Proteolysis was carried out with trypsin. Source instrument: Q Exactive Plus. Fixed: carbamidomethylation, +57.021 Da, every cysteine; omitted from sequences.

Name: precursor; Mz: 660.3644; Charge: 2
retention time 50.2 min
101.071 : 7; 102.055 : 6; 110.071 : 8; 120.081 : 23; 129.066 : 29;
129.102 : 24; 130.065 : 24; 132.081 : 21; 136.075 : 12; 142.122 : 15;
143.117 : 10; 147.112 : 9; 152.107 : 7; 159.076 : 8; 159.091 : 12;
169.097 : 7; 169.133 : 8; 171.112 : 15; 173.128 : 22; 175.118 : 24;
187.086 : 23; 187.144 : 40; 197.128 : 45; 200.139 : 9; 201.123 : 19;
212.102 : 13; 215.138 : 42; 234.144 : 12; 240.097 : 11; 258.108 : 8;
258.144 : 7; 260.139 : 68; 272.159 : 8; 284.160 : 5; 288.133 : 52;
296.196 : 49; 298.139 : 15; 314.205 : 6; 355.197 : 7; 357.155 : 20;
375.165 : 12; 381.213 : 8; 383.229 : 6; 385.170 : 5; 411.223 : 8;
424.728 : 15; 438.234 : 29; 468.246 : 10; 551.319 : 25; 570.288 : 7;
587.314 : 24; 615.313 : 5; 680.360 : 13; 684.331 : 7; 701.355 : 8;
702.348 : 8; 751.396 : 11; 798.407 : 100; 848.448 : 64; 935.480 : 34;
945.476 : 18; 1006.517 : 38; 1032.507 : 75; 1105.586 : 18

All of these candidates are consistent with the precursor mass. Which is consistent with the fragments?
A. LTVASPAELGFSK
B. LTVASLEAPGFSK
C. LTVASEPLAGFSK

The answer is A.

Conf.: 99%
Peak identities: 147.112 y1, 234.144 y2, 381.213 y3, 438.234 y4, 551.319 y5, 680.360 y6, 751.396 y7, 848.448 y8, 424.728 y8 2+, 935.480 y9, 468.246 y9 2+, 1006.517 y10, 1105.586 y11, 215.138 b2, 314.205 b3, 129.102 y1-H2O, 197.128 b2-H2O, 296.196 b3-H2O, 187.144 a2, 258.144 internal VAS, 272.159 internal TVA, 298.139 internal PAE, 355.197 internal VASP, 385.170 internal SPAE, 411.223 internal PAEL, 615.313 internal PAELGF, 102.055 immonium E, 120.081 immonium F
Apparently also in the isolation window: TWSFPNPSVER, charge 2, m/z 660.32; its peaks: 175.118 y1, 288.133 b2, 375.165 b3, 587.314 y5, 701.355 y6, 798.407 y7, 945.476 y8, 1032.507 y9